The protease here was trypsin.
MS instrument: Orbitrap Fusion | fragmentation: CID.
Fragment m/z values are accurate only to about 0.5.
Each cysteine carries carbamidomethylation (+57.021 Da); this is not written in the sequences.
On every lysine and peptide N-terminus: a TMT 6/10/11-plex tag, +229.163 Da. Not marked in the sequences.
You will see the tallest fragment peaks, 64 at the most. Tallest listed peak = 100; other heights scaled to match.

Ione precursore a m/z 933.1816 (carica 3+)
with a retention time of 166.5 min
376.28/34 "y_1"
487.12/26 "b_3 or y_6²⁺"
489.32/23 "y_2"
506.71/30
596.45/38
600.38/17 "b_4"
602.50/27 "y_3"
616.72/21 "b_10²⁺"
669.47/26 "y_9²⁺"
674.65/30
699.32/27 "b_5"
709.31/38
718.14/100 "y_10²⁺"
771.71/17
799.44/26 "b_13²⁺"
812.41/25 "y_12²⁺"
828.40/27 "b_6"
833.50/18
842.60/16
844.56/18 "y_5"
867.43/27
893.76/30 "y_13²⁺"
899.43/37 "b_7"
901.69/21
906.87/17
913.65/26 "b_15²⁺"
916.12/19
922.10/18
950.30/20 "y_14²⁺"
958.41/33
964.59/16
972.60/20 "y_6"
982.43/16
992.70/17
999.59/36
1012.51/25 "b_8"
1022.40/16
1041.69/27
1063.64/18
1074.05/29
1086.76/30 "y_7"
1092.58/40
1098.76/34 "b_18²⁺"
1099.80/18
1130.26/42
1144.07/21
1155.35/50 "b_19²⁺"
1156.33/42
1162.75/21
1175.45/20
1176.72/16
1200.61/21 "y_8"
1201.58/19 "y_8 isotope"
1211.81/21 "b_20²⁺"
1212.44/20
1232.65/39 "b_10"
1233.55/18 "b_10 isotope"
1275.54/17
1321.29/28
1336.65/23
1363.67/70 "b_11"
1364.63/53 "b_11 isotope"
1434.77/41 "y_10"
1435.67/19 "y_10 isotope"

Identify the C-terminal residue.
That is lysine (K).

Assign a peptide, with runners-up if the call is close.
AADLVEALYGMPHNNQEIILK (99%)